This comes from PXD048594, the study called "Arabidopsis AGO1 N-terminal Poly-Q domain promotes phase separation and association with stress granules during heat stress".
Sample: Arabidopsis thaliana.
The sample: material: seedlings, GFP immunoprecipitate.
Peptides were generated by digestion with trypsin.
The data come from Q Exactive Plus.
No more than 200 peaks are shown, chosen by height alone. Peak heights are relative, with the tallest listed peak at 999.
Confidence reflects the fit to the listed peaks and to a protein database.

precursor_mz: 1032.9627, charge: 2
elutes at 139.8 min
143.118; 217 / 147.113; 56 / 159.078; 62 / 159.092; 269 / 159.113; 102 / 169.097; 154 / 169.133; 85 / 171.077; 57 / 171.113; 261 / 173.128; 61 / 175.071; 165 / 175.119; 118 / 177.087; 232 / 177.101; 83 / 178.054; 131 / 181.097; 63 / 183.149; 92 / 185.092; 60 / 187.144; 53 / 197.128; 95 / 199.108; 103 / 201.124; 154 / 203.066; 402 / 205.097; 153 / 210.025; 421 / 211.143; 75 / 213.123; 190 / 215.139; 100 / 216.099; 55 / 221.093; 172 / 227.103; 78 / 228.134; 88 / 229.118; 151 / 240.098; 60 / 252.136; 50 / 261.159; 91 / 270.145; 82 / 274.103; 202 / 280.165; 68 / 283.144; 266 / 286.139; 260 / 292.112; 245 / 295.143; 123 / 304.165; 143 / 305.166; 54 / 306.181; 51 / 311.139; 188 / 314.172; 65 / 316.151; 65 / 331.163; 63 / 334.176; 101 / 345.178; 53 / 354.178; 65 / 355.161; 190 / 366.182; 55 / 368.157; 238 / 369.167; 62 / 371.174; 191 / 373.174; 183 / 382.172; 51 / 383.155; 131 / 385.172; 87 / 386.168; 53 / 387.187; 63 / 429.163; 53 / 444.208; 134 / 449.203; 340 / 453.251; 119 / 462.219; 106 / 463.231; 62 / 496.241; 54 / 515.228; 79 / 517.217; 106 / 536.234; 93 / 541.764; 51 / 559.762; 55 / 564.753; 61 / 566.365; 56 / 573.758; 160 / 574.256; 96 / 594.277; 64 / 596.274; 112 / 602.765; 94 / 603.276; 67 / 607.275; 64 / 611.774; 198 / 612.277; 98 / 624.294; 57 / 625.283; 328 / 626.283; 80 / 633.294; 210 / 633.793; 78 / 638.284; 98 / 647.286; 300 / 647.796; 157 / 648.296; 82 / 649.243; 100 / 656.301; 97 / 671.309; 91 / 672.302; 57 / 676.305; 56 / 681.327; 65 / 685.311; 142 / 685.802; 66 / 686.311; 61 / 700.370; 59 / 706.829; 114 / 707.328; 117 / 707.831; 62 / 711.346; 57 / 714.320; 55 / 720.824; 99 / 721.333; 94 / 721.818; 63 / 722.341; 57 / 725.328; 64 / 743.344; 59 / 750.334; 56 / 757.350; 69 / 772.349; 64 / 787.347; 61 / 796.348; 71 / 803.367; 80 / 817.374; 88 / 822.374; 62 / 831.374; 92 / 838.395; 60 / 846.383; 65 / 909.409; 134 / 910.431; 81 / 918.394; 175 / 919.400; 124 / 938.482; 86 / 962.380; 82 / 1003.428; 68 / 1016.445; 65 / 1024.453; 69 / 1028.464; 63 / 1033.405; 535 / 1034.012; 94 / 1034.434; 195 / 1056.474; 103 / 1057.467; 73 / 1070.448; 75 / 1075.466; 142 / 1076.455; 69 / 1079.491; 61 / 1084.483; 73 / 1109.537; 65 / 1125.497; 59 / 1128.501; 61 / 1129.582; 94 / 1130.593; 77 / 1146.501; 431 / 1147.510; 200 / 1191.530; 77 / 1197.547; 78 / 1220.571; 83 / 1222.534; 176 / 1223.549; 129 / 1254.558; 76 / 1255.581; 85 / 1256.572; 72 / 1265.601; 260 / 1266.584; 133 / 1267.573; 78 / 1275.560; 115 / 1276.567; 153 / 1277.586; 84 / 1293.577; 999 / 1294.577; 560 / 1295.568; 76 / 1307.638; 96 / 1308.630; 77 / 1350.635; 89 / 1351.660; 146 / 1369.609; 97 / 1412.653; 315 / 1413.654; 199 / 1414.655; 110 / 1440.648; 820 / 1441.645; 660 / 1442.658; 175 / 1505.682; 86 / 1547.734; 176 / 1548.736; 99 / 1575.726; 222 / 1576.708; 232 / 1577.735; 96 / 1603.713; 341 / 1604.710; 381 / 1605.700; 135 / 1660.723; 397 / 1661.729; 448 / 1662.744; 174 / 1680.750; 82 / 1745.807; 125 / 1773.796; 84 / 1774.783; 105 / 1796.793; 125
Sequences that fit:
- APTN(+0.98)DRFDDLFFYGIDSA (confidence 99%)
Modifications: deamidation on N4 | Chemical formula: C94H129N21O32 | Precursor mass error: -0.2 ppm | Intensity explained: 44% | Precursor neutral mass: 2063.911 Da
Fragment assignments: b11 (1293.577) | b12 (1440.648) | b12+i (1441.645) | b11+i (1294.577) | b14+i (1661.729) | b10 (1146.501) | b14 (1660.723) | b13+i (1604.710) | b13 (1603.713) | int. YGID (449.203) | y6 (625.283) | a12 (1412.653) | b11(2+) (647.286) | int. GID (286.139) | y3 (292.112) | y2 (177.087) | y3-H2O (274.103) | b10+i (1147.510) | a12+i (1413.654) | int. GIDS (373.174) | y13-H2O (1547.734) | b8 (918.394) | b12+2i (1442.658) | b14+2i (1662.744) | b10(2+) (573.758) | b2 (169.097) | b11-H2O+i (1276.567) | b13+2i (1605.700) | y5-H2O (444.208) | a15 (1745.807) | b8+i (919.400) | b11-H2O (1275.560) | a12+2i (1414.655) | b9(2+) (517.217) | y5 (462.219) | int. YGI (334.176) | b12(2+) (720.824) | y13-H2O+i (1548.736) | b6-H2O (638.284) | b6 (656.301) | b10(2+)+i (574.256) | b4 (385.172) | b15 (1773.796) | y14 (1680.750) | b3 (270.145) | y6+i (626.283) | b7 (803.367) | int. FFYG (515.228) | precursor-NH3(2+) (1024.453) | int. IDS (316.151) | y6-H2O (607.275) | y7 (772.349) | y4-H2O (387.187) | y2-H2O (159.078) | b10-H2O (1128.501) | b10-H2O(2+) (564.753) | int. PTN(+0.98)D (429.163) | b3-H2O (252.136)